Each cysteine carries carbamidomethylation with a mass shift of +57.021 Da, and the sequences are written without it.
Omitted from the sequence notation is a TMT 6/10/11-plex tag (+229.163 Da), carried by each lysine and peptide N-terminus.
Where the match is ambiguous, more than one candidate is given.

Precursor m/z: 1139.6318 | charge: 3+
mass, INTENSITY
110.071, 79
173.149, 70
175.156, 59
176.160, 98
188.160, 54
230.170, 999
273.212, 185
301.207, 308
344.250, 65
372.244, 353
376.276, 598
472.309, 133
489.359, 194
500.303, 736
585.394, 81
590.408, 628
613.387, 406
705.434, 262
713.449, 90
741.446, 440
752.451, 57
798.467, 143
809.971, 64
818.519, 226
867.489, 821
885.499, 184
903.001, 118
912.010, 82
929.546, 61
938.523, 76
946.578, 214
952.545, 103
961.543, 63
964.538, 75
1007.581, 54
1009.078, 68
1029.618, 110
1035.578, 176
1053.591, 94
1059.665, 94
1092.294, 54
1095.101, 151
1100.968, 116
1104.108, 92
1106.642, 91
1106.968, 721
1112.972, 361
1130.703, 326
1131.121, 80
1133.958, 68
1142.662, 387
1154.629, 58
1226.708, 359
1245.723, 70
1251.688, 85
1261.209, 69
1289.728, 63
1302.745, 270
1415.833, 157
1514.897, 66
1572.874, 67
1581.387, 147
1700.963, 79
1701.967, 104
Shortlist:
1) AAQLQGS[+79.9663]PAPEKGEVLGDALQLDTLK: 0.99
Elemental formula: C139[13C]12H254N34[15N]3O49P
Monoisotopic mass: 3415.8572 Da
Matched intensity: 83%
Bonds covered: 22 of 25
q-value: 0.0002
Protein: Nuclear mitotic apparatus protein 1 (Numa1, F1LW91)
Protein positions: 392-417
Fragment assignments: {"y1": 376.28, "y2": 489.36, "y3": 590.41, "y4": 705.43, "y5": 818.52, "y6": 946.58, "y7": 1059.67, "y8": 1130.70, "y9": 1245.72, "y10": 1302.75, "y11": 1415.83, "y12": 1514.90, "y14": 1700.96, "y15^2": 1029.62, "y17^2": 1142.66, "y19^2": 1226.71, "b1": 301.21, "b2": 372.24, "b3": 500.30, "b4": 613.39, "b5": 741.45, "b6": 798.47, "y6-NH3": 929.55, "y20-H3PO4^2": 1261.21, "y21-H3PO4^2": 1289.73, "b7-H3PO4": 867.49, "b8-H3PO4": 964.54, "b9-H3PO4": 1035.58, "b12-H3PO4^2": 809.97, "b14-H3PO4^2": 903.00, "b16-H3PO4^2": 1009.08, "b18-H3PO4^2": 1095.10, "a1": 273.21, "a2": 344.25, "a3": 472.31, "a4": 585.39, "a5": 713.45, "p-H3PO4^3": 1106.97, "p-NH3^3": 1133.96, "internal PAPEK": 752.45, "cleaved tag": 230.17, "y14+i": 1701.97}

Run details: Organism: Rattus norvegicus. Sample details: strain: INS-1E; material: cell lysate; medium: Krebs-Ringer bicarbonate HEPES buffer; extract: TiO2 phosphopeptide-enriched; multiplexed conditions: high glucose 16.7 mM and low glucose 2.5 mM at 5, 30 and 60 min. Proteins were cut into peptides with trypsin. Acquired on LTQ Orbitrap Elite.